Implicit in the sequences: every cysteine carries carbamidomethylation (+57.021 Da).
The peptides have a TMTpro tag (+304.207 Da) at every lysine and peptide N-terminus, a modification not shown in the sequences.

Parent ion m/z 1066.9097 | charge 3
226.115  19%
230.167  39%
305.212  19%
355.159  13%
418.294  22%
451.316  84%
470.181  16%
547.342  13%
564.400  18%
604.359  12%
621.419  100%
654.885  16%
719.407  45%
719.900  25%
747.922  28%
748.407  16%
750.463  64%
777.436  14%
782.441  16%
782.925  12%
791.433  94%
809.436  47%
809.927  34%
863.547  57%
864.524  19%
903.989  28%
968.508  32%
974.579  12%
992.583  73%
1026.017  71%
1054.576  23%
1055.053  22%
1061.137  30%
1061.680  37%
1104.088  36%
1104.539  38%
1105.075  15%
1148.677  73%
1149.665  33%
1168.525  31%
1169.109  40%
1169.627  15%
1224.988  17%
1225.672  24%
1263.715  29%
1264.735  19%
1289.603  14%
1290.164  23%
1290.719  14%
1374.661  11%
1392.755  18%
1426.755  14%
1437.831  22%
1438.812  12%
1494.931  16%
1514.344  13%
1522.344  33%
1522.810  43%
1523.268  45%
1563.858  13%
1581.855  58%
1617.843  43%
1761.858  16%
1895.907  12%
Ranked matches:
#1 IKNENTEGSPQEDGVELEGLK (confidence 99%)
Mods: only the fixed ones
Molecular formula: C119[13C]21H231N29[15N]6O48
Monoisotopic mass: 3197.7237 Da
Precursor error: -5.1 ppm
Share of listed intensity explained: 60%
Taxon: Homo sapiens
Neutral mass: 3197.707 Da
Marked peaks:
* 451.316 = y1 +K
* 564.400 = y2 +L
* 621.419 = y3 +G
* 750.463 = y4 +E
* 863.547 = y5 +L
* 992.583 = y6 +E
* 1148.677 = y8 +GV
* 1263.715 = y9 +D
* 1392.755 = y10 +E
* 1617.843 = y12 +PQ
* 809.436 = y12²⁺
* 418.294 = b1 +I
* 547.342 = b4²⁺ +KNE
* 604.359 = b5²⁺ +N
* 654.885 = b6²⁺ +T
* 1437.831 = b7 +E
* 719.407 = b7²⁺
* 747.922 = b8²⁺ +G
* 1581.855 = b9 +S
* 791.433 = b9²⁺
* 903.989 = b11²⁺ +PQ
* 968.508 = b12²⁺ +E
* 1026.017 = b13²⁺ +D
* 974.579 = y6-H2O
* 1563.858 = b9-H2O
* 782.441 = b9-H2O²⁺
* 782.925 = b9-NH3²⁺
* 226.115 = internal PQ
* 355.159 = internal PQE
* 470.181 = internal PQED
* 305.212 = cleaved tag

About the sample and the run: Organisms in this study: Homo sapiens and Bos taurus. Sample details: strain: Expi293; material: cell line tryptic peptides; treatment: Tris quench. Digestion enzyme: trypsin. Precursors were fragmented using HCD; instrument: Orbitrap Ascend.